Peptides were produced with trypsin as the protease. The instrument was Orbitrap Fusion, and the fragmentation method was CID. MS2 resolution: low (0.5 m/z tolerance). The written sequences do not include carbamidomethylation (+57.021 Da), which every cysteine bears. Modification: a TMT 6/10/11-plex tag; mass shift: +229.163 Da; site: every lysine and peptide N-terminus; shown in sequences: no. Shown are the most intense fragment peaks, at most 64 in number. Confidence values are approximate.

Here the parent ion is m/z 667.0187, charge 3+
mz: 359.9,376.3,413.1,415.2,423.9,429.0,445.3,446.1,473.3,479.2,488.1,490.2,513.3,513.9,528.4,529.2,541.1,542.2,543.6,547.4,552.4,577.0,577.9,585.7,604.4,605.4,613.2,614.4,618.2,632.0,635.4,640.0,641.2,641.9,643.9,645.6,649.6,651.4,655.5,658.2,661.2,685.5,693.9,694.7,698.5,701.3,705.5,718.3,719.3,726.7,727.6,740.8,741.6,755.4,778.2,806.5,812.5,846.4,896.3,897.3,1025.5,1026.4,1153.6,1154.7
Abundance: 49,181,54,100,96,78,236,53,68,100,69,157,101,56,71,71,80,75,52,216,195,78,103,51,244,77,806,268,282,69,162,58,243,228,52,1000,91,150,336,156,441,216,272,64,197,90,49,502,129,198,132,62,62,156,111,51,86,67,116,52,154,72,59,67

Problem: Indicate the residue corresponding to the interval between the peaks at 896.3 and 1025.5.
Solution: Measured gap 129.2 versus residue mass 129.0: a match to glutamate (E).

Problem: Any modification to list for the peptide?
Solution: No, none to report.

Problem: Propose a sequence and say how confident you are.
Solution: SQPAPWEQQGGGGNK (secure)

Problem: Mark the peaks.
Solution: 359.9 (y6^2) | 376.3 (y1) | 423.9 (y7^2) | 445.3 (b2) | 446.1 (b2 13C) | 473.3 (y2-17) | 490.2 (y2) | 513.3 (b7^2) | 547.4 (y3) | 552.4 (y9^2) | 604.4 (y4) | 605.4 (y4 13C) | 613.2 (b4) | 614.4 (b4 13C) | 641.2 (b9^2) | 645.6 (y10^2) | 693.9 (y11^2) | 698.5 (b11^2) | 701.3 (y6-17) | 718.3 (y6) | 719.3 (y6 13C) | 726.7 (b12^2) | 755.4 (b13^2) | 778.2 (y13^2) | 812.5 (b14^2) | 846.4 (y7) | 896.3 (b6) | 897.3 (b6 13C) | 1025.5 (b7) | 1026.4 (b7 13C) | 1153.6 (b8)

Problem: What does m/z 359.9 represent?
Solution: m/z 359.9 is y6^2: the last 6 residues (GGGGNK), charge 2+.

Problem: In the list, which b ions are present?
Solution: b2, b4, b6, b7, b8, b9, b11, b12, b13 and b14.

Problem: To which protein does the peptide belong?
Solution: AP-3 complex subunit beta (PAPYR_3863, A0ABQ8URH9), residues 691 to 705.

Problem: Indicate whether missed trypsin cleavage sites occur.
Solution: Count: 0.